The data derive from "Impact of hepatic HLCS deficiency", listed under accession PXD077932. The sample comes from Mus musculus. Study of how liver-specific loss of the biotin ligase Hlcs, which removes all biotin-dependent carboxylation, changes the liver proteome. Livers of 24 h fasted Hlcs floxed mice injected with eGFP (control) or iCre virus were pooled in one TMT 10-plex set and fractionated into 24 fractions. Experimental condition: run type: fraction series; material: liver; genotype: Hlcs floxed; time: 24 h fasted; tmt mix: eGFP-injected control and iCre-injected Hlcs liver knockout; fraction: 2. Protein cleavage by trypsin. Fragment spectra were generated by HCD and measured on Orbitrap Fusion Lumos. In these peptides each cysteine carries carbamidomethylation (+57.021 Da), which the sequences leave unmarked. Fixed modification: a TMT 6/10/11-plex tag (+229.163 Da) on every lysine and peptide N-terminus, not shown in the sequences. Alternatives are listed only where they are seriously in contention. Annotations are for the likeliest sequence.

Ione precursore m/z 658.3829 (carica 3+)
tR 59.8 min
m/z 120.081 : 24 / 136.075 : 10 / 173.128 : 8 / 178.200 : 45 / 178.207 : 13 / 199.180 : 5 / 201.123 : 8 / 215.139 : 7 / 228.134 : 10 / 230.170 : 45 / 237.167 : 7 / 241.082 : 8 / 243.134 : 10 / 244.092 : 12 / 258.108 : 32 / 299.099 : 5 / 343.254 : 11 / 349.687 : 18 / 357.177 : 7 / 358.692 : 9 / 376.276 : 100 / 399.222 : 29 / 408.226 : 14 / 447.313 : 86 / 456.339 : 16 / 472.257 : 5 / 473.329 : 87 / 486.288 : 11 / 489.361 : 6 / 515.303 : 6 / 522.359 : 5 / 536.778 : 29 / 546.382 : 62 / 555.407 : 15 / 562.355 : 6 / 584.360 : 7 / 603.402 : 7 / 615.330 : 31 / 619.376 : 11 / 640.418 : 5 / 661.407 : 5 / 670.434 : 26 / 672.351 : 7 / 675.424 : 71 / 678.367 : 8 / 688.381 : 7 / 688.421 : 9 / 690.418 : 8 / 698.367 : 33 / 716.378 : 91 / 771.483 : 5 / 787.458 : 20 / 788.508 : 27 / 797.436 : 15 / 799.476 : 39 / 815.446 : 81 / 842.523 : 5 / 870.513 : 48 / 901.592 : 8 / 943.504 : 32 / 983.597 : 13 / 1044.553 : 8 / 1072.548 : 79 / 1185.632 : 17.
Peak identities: y1 +K = 376.276, y2 +A = 447.313, y3 +V = 546.382, y4 +E = 675.424, y5 +L = 788.508, y6 +L = 901.592, b3 +QGA = 486.288, b4 +E = 615.330, b5 +T = 716.378, b6 +V = 815.446, b7 +Q = 943.504, b8 +E = 1072.548, b9 +L = 1185.632, y5-NH3 = 771.483, b5-H2O = 698.367, b6-H2O = 797.436, a5 = 688.381, a8 = 1044.553, internal TV-CO = 173.128, internal TV = 201.123, internal EL-CO = 215.139, internal VQ = 228.134, internal EL = 243.134, internal QE = 258.108, internal VQE = 357.177, cleaved tag = 230.170
Top hit: QGAETVQELLEVAK
Conf.: very strong
Elemental formula: C81[13C]8H151N19[15N]2O28; Theoretical neutral mass: 1972.1247 Da; Matched intensity: 60%; Organism: Mus musculus; Observed mass: 1972.127 Da